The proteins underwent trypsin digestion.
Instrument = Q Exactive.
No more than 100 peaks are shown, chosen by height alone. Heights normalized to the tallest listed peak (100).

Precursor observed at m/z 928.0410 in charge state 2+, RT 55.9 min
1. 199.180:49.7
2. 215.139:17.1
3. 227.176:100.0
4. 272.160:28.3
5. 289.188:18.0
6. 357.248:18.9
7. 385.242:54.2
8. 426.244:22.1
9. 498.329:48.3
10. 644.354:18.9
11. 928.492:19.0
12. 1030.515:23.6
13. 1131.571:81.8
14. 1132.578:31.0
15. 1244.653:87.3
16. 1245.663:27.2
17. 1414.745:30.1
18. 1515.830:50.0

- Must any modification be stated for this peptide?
  No, there is none to report.

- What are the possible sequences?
  * LLITGIITDASLAFHAAK (confidence 0.99)

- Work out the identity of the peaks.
  199.180 a2
215.139 int. IT
227.176 b2
272.160 y3-NH3
289.188 y3
385.242 int. LITG
426.244 y4
498.329 b5
644.354 y6
1030.515 y10
1131.571 y11
1132.578 y11 M+1
1244.653 y12
1245.663 y12 M+1
1414.745 y14
1515.830 y15

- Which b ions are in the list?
  b2 and b5.

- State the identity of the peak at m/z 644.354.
  You are looking at y6 at m/z 644.354, which corresponds to the last 6 residues (AFHAAK), charge 1+.

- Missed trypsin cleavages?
  Count: 0.